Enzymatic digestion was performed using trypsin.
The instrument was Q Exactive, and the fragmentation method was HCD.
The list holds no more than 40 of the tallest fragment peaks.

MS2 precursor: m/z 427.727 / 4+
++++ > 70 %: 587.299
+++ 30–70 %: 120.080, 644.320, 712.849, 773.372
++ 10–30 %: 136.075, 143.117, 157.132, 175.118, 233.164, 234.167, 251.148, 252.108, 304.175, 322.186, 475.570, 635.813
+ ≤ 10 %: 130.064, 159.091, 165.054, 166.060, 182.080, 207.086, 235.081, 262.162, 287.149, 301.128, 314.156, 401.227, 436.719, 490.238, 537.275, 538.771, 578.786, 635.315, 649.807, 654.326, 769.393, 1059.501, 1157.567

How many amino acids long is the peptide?
Its length is 13 residues.

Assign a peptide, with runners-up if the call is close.
VAIHNPFRPWWER, 99%

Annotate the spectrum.
| m/z | ion |
|---|---|
| 175.118 | y1 |
| 490.238 | y3 |
| 773.372 | y5 |
| 538.771 | y7++ |
| 587.299 | y8++ |
| 644.320 | y9++ |
| 712.849 | y10++ |
| 475.570 | y10+++ |
| 769.393 | y11++ |
| 578.786 | y8-NH3++ |
| 635.315 | y9-H2O++ |
| 143.117 | a2 |
| 251.148 | internal IH |
| 252.108 | internal HN |
| 304.175 | internal FR |
| 322.186 | internal AIH |
| 401.227 | internal PFR |
| 120.080 | F immonium |
| 159.091 | W immonium |

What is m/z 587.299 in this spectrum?
m/z 587.299 is labelled y8++, which refers to the last 8 residues (PFRPWWER), charge 2+.

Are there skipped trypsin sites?
No, none.

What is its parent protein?
Alpha-amylase 1A (AMY1A, P0DUB6), residues 64 to 76; number of other genes with the same peptide: 1.